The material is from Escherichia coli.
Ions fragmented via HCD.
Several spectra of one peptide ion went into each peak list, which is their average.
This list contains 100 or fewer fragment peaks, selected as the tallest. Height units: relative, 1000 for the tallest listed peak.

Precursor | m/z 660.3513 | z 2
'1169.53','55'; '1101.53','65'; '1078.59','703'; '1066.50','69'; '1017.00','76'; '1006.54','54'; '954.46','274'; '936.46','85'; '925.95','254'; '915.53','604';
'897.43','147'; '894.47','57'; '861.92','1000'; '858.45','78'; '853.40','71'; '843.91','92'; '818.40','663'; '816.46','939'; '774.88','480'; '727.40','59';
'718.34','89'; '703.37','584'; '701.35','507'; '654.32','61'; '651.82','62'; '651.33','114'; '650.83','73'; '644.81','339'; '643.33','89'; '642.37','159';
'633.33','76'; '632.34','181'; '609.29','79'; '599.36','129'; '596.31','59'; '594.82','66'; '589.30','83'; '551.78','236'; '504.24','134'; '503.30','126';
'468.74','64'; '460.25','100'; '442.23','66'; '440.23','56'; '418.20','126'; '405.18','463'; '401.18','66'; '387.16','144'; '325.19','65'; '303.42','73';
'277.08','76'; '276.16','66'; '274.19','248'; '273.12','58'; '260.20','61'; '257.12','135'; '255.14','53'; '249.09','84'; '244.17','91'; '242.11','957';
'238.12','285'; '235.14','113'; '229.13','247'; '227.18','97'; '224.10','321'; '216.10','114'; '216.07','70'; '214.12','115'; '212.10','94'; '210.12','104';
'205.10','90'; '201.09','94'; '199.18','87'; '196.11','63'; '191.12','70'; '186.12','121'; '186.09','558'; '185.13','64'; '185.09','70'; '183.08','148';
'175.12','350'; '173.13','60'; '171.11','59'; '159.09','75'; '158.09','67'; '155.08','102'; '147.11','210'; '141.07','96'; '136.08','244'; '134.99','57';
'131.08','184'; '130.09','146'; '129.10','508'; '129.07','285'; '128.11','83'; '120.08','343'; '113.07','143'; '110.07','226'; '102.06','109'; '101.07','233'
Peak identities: 175.12 is y1+ +R | 276.16 is y2+ +T | 503.30 is y4+ +QV | 632.34 is y5+ +E | 703.37 is y6+ +A | 816.46 is y7+ +L | 915.53 is y8+ +V | 1078.59 is y9+ +Y | 242.11 is b2+ +[Acetyl]-AQ | 405.18 is b3+ +Y | 504.24 is b4+ +V | 158.09 is y1-NH3+ | 594.82 is y10-H2O++ | 224.10 is b2-H2O+ | 387.16 is b3-H2O+ | 214.12 is a2+ | 442.23 is int(LAEQ) | 101.07 is Q immonium | 102.06 is E immonium | 136.08 is Y immonium
Possible sequences: {"[Acetyl]-AQYVLAEQVTR": "99%"}
Formula: C58H94N16O19 | Theoretical neutral mass: 1318.6881 Da | Cleavages seen: 8 of 10 | Protein's organism: Escherichia coli